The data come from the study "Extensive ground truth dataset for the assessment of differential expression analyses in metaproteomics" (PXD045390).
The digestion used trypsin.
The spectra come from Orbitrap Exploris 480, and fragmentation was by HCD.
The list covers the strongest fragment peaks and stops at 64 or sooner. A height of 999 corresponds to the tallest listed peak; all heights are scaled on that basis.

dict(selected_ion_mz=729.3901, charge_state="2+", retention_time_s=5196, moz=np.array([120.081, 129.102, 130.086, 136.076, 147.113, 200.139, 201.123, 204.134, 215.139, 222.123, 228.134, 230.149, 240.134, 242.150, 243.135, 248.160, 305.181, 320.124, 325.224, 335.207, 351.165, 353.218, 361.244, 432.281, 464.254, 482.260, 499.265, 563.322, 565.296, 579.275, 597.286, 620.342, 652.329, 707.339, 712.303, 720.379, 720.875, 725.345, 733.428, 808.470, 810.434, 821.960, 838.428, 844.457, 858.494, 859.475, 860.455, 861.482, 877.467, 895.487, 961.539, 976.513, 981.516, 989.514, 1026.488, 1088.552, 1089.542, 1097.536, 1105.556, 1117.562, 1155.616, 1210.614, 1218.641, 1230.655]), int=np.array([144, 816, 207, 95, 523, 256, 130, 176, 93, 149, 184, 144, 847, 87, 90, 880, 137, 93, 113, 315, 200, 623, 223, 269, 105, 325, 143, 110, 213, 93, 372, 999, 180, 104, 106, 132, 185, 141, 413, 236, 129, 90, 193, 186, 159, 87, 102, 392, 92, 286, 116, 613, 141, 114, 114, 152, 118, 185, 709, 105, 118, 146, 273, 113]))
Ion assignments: 147.11 y1 | 248.16 y2 | 361.24 y3 | 432.28 y4 | 563.32 y5 | 620.34 y6 | 733.43 y7 | 861.48 y8 | 976.51 y9 | 1105.56 y10 | 1218.64 y11 | 240.13 b2 | 353.22 b3 | 482.26 b4 | 597.29 b5 | 725.35 b6 | 838.43 b7 | 1026.49 b9 | 1097.54 b10 | 1210.61 b11 | 129.10 y1-18 | 130.09 y1-17 | 230.15 y2-18 | 844.46 y8-17 | 222.12 b2-18 | 335.21 b3-18 | 464.25 b4-18 | 579.28 b5-18 | 707.34 b6-18 | 325.22 a3 | 810.43 a7 | 720.38 precursor-18^2+ | 720.88 precursor-17^2+ | 215.14 internal IT | 242.15 internal QI | 243.14 internal IE
Assignment: (-17.03)-QKIEDQIGMAITK (confidence 99%)
Modified residues: cyclisation to pyroglutamate on the N-terminus; Chemical formula: C63H108N16O21S; Precursor mass error: +4.2 ppm; Intensity explained: 73%; Bonds covered: 11 of 12; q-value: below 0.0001; Neutral mass: 1456.766 Da